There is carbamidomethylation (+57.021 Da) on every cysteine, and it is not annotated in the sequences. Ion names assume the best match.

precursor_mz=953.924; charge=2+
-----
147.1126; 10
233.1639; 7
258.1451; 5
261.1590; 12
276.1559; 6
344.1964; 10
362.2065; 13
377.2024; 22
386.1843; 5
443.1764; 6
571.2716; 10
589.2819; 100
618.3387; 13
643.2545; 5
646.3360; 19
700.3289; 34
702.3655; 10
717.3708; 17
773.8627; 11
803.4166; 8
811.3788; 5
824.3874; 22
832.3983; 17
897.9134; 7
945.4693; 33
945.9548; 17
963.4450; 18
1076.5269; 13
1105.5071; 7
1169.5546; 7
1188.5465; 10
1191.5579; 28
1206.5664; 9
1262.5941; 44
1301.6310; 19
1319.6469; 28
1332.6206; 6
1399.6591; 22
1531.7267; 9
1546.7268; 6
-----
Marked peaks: 1169.55: y10+, 1332.62: y11+ +Y
Candidate: GQGCTAYDVAVNSDFFR (confidence 60%)
Measured neutral mass: 1905.833 Da
Further peaks fit a co-eluting peptide: LFTFHADICTLPDTEK [z=2] - 147.11: y1+, 261.16: b2+, 276.16: y2+, 362.21: b3+, 377.20: y3+, 589.28: y5+, 646.34: b5+, 702.37: y6+, 717.37: b6+, 803.42: y7+, 832.40: b7+, 963.45: y8+, 1076.53: y9+, 1105.51: b9+, 1191.56: y10+, 1206.57: b10+, 1262.59: y11+, 1319.65: b11+, 1399.66: y12+, 1531.73: b13+, 1546.73: y13+

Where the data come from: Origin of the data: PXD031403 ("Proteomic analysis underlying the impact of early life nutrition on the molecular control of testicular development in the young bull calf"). The sample was sourced from Bos taurus. Digested with trypsin. The fragmentation method was HCD, and the measurements were made on Q Exactive.